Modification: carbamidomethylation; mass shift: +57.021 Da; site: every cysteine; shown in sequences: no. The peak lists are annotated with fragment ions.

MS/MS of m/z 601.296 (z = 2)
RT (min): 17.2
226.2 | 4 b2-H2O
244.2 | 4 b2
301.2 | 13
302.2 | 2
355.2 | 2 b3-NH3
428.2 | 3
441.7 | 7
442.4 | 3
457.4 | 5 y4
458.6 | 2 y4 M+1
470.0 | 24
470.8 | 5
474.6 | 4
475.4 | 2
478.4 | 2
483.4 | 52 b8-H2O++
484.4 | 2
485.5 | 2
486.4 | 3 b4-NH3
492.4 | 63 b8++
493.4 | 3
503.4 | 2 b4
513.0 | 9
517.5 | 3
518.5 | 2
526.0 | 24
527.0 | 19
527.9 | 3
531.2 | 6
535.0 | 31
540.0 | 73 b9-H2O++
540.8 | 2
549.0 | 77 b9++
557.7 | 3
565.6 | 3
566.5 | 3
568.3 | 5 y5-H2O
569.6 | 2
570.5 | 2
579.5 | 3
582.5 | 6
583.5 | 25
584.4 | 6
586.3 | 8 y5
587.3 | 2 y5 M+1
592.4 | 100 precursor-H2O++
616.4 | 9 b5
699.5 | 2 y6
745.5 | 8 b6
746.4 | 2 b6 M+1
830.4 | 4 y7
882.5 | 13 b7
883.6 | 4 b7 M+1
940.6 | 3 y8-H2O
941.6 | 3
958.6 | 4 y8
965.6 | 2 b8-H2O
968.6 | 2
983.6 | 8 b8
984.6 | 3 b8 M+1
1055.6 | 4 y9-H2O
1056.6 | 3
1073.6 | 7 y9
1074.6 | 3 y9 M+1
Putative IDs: {"KDQMIEHTIS": "confident"}
Modifications: none | Chemical formula: C50H84N14O18S | Theoretical neutral mass: 1200.5809 Da | Matched intensity: 67% | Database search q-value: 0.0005 | Measured neutral mass: 1200.577 Da

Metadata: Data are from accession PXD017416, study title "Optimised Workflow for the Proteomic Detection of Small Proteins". Sample source (organism): Bacillus subtilis subsp. subtilis str. 168. Sample conditions: strain: 168 trp+; material: cells (intracellular proteins); extract: Arg-C digest; method: LTQ Orbitrap Elite, CID. Fragmentation mode: CID. The fragment scans are low resolution (about ±0.5 m/z).